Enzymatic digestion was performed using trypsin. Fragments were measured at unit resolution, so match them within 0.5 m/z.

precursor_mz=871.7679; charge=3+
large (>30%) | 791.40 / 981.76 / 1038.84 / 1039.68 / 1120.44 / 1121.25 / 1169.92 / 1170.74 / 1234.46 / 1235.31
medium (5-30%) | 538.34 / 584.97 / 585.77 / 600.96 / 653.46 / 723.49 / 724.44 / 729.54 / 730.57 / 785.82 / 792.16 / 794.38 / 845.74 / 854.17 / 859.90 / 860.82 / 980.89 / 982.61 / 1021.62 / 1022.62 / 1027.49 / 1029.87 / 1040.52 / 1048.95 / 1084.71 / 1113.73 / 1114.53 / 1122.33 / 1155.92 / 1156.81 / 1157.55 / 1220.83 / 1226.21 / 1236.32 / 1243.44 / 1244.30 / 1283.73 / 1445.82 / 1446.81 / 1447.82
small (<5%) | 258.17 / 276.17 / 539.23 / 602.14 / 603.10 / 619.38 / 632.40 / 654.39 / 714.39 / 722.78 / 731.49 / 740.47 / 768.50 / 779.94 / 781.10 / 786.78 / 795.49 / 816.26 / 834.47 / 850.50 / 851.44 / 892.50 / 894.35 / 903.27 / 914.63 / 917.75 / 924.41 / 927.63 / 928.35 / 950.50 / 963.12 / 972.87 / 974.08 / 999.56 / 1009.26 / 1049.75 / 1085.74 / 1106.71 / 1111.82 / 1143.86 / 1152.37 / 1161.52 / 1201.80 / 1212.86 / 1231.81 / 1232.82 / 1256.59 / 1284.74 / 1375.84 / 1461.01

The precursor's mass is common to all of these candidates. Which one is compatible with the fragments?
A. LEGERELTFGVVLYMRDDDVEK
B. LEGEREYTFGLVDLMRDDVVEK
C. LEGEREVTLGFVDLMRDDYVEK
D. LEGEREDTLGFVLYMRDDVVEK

Pick C, LEGEREVTLGFVDLMRDDYVEK. Matched b and y fragment ions: 16 for A, 9 for B, 24 for C and 12 for D.

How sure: very strong, 99%
Peak identities: y(2)-18 at 258.17; y(2) at 276.17; y(4) at 538.34; y(4) 13C at 539.23; y(9)^2 at 584.97; y(5) at 653.46; y(5) 13C at 654.39; b(6) at 714.39; b(13)^2 at 723.49; y(18)^3 at 729.54; y(6) at 768.50; y(20)^3 at 791.40; y(14)^2 at 850.50; y(7) at 924.41; y(16)^2 at 950.50; b(17)^2 at 980.89; b(9) at 1027.49; b(18)^2 at 1038.84; b(10) at 1084.71; b(10) 13C at 1085.74; b(19)^2 at 1120.44; b(20)^2 at 1169.92; b(11) at 1231.81; b(21)^2 at 1234.46; y(10) at 1283.73; y(10) 13C at 1284.74; b(13) at 1445.82; b(13) 13C at 1446.81